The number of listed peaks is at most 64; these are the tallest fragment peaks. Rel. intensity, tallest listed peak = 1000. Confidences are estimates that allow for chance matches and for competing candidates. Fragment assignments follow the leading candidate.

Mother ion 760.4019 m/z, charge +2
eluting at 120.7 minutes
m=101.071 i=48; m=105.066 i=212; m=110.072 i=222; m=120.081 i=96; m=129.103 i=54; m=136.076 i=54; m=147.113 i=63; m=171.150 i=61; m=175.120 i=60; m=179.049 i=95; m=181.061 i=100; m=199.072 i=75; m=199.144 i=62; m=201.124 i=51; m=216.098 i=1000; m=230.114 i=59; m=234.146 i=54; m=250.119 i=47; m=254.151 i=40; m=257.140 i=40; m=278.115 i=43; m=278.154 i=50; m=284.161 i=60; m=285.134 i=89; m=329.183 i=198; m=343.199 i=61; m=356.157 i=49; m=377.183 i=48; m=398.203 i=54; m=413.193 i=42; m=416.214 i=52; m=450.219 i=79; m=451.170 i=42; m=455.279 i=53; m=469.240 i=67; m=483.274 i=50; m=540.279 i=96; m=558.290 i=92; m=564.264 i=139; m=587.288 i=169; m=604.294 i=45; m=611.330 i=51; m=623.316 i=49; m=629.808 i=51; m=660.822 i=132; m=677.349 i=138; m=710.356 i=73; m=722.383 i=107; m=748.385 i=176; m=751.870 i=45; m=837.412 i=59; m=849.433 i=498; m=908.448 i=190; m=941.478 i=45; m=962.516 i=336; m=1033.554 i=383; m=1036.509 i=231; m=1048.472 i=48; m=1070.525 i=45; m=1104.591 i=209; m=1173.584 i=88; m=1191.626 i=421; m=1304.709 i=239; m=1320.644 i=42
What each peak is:
147.11 y1 +K
234.15 y2 +S
450.22 y4 +SE
564.26 y5 +N
677.35 y6 +L
748.39 y7 +A
849.43 y8 +T
962.52 y9 +I
1033.55 y10 +A
1104.59 y11 +A
1191.63 y12 +S
1304.71 y13 +L
216.10 b2 +SQ
329.18 b3 +L
416.21 b4 +S
558.29 b6 +AA
129.10 y1-18
199.07 b2-17
398.20 b4-18
469.24 b5-18
540.28 b6-18
201.12 int(LS)
230.11 int(SAA)
343.20 int(LSAA)
101.07 imm(Q)
Candidate: SQLSAAITALNSESK (almost certain, 99%)
Formula: C63H110N18O25; Calculated monoisotopic mass: 1518.7890 Da; Precursor error: +0.2 ppm; Cleavages seen: 12 of 14; Protein match: Citrate synthase (CS, A0A8V1A0Y3); Protein positions: 170-184; Taxon: Gallus gallus; Observed mass: 1518.789 Da; Cleavage: one end was not made by the enzyme; Order not shown by the fragments: S1-Q2, S12-E13

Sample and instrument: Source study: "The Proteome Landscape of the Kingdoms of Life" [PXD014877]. Automated in-StageTip (PreOmics iST) lysis, reduction and alkylation at 95 °C, trypsin/LysC digestion; eukaryotic peptides fractionated into 8 high-pH reversed-phase fractions; nanoLC on uPAC micropillar columns, label-free DDA on Q Exactive HF-X. Sample conditions: organism: Gallus gallus; fraction: high-pH fraction 7. For digestion, trypsin was used. These are HCD spectra.